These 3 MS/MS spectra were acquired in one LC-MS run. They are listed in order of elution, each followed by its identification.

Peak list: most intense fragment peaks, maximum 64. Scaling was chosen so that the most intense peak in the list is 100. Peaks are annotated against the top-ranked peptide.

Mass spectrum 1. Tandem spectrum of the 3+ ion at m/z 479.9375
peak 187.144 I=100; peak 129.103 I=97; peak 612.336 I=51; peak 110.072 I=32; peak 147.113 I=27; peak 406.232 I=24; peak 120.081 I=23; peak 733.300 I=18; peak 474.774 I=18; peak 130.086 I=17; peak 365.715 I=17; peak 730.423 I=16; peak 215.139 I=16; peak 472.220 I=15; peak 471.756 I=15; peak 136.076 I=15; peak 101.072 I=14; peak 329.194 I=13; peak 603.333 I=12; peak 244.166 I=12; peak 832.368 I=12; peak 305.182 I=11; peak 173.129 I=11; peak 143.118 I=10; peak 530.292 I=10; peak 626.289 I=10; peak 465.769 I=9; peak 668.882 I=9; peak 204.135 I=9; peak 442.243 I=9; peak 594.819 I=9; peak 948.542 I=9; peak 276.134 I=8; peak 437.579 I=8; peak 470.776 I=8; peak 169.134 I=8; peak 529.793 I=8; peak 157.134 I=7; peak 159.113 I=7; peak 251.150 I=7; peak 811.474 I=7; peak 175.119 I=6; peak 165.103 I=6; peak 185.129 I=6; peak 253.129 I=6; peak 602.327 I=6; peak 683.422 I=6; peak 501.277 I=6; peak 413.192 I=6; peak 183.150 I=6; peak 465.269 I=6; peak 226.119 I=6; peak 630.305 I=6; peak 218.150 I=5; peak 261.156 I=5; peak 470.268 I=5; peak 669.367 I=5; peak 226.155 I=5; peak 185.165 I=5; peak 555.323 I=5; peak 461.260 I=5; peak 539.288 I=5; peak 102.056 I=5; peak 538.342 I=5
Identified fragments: y1 +K = 147.113, y2 +G = 204.135, y3 +T = 305.182, y4 +H = 442.243, y5 +I = 555.323, y6 +K = 683.422, y7 +Q = 811.474, y8 +H = 948.542, y8 2+ = 474.774, y10 2+ +FQ = 612.336, y11 2+ +L = 668.882, b2 +TL = 215.139, y1-H2O = 129.103, y1-NH3 = 130.086, y8-H2O 2+ = 465.769, y9-H2O 2+ = 529.793, y9-NH3 2+ = 530.292, y10-H2O 2+ = 603.333, a2 = 187.144, IH internal = 251.150, FQ internal = 276.134, FQH internal = 413.192, immonium Q = 101.072, immonium H = 110.072, immonium F = 120.081
Best hit: TLFQHQKIHTGK (0.99)
From protein: Zinc finger protein 22 (ZNF22, P17026); Organism: Homo sapiens; Measured neutral mass: 1436.791 Da; Order taken from the database: F3-Q4

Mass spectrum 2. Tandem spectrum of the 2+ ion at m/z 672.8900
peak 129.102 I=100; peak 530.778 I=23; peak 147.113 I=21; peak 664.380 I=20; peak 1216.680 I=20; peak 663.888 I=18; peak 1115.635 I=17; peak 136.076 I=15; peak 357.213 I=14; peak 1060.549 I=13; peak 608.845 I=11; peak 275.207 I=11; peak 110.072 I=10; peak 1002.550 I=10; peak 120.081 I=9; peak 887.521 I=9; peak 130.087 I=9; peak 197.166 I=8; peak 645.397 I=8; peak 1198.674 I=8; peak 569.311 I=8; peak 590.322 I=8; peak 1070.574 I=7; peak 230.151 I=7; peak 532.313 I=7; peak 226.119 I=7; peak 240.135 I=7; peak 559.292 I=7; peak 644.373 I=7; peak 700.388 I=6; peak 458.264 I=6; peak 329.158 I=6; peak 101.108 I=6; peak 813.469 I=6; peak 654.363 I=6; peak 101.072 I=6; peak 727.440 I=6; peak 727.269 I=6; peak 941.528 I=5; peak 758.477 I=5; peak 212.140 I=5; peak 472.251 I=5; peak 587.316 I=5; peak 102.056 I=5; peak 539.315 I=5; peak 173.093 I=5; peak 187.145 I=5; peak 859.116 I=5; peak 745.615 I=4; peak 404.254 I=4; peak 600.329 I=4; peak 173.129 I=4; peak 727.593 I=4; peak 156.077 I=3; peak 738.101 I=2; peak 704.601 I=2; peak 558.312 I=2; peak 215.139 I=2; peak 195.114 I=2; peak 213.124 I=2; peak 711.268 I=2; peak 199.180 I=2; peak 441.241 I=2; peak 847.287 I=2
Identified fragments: y1 +K = 147.113, y2 +K = 275.207, y3 +E = 404.254, y4 +Q = 532.313, y5 +L = 645.397, y6 +I = 758.477, y7 +E = 887.521, y8 +D = 1002.550, y9 +L = 1115.635, y9 2+ = 558.312, y10 +T = 1216.680, y10 2+ = 608.845, b2 +KT = 230.151, b4 +LD = 458.264, b6 +EI = 700.388, b7 +L = 813.469, b8 +Q = 941.528, b9 +E = 1070.574, b10 +K = 1198.674, y1-H2O = 129.102, y1-NH3 = 130.087, y10-NH3 2+ = 600.329, b2-H2O = 212.140, b2-NH3 = 213.124, b4-NH3 = 441.241, a1 = 101.108, prec-H2O 2+ = 663.888, prec-NH3 2+ = 664.380, TL-CO internal = 187.145, TL internal = 215.139, immonium Q = 101.072, immonium E = 102.056
Best hit: KTLDEILQEKK (0.99)
Measured neutral mass: 1343.765 Da; Order taken from the database: none

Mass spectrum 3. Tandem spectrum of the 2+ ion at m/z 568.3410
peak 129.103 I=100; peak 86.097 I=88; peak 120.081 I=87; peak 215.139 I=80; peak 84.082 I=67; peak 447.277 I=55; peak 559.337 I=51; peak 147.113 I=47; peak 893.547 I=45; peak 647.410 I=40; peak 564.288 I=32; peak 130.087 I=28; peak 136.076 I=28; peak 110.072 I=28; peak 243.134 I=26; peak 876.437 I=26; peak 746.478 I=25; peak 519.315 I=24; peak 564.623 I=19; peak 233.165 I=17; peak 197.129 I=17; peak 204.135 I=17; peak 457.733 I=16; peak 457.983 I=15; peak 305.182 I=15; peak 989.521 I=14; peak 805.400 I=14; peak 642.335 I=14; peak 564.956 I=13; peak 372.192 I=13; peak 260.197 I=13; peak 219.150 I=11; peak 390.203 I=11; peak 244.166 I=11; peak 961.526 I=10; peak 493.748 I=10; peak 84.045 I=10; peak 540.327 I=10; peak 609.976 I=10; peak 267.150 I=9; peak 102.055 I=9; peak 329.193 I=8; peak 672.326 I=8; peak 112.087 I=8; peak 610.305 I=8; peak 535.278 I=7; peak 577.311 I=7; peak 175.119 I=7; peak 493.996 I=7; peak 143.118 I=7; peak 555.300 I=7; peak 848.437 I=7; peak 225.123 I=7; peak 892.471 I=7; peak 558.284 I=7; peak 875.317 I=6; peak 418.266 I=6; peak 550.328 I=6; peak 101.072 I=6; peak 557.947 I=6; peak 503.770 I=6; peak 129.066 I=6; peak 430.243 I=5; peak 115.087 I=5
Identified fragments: y1 +K = 147.113, y2 +G = 204.135, y3 +T = 305.182, y4 +L = 418.266, y5 +T = 519.315, y6 +K = 647.410, y7 +V = 746.478, y8 +F = 893.547, y8 2+ = 447.277, b2 +Q(+0.98)I = 243.134, b3 +F = 390.203, y1-H2O = 129.103, y1-NH3 = 130.087, b2-H2O = 225.123, b3-H2O = 372.192, a1 = 102.055, a2 = 215.139, prec-H2O 2+ = 559.337, immonium K-NH3 = 84.082, immonium L/I = 86.097, immonium F = 120.081
Best hit: Q(+0.98)IFVKTLTGK (0.99)
Measured neutral mass: 1134.667 Da; Order taken from the database: Q1-I2

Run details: The sample was obtained from Homo sapiens. Recorded for this sample: material: glioblastoma cell line cells. The fragments were produced by HCD.